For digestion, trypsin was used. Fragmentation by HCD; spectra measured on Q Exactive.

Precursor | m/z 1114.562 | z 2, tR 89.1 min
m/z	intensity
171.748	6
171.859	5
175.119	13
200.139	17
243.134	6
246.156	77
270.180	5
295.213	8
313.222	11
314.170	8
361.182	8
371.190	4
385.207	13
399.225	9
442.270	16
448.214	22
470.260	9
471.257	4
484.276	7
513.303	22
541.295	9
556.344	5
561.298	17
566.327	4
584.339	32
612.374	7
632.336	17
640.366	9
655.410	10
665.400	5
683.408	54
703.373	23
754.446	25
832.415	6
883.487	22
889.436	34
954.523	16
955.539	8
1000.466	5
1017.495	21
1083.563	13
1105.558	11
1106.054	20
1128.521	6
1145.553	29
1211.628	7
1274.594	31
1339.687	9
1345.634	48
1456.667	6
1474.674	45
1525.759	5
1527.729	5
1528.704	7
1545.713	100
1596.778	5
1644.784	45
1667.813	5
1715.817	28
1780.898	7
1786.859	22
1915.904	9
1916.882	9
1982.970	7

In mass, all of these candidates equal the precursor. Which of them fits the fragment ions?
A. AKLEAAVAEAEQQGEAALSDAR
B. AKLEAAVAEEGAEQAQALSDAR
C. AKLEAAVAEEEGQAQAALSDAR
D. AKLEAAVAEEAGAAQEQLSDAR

A = AKLEAAVAEAEQQGEAALSDAR.

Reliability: very strong
Ion assignments: y1+ at 175.119, b2+ at 200.139, LE internal at 243.134, y2+ at 246.156, b3-H2O+ at 295.213, b3+ at 313.222, LEA internal at 314.170, y3+ at 361.182, EAAV internal at 371.190, LEAA internal at 385.207, b4+ at 442.270, y4+ at 448.214, b5+ at 513.303, a6+ at 556.344, y5+ at 561.298, b6-H2O+ at 566.327, b6+ at 584.339, y6+ at 632.336, a7+ at 655.410, b7-H2O+ at 665.400, b7+ at 683.408, y7+ at 703.373, b8+ at 754.446, y8+ at 832.415, b9+ at 883.487, y9+ at 889.436, b10+ at 954.523, y10-NH3+ at 1000.466, y10+ at 1017.495, b11+ at 1083.563, parent-H2O++ at 1105.558, parent-NH3++ at 1106.054, y11-NH3+ at 1128.521, y11+ at 1145.553, b12+ at 1211.628, y12+ at 1274.594, b13+ at 1339.687, y13+ at 1345.634, y14-H2O+ at 1456.667, y14+ at 1474.674, b15+ at 1525.759, y15+ at 1545.713, b16+ at 1596.778, y16+ at 1644.784, b17+ at 1667.813, y17+ at 1715.817, b18+ at 1780.898, y18+ at 1786.859, y19+ at 1915.904, b20+ at 1982.970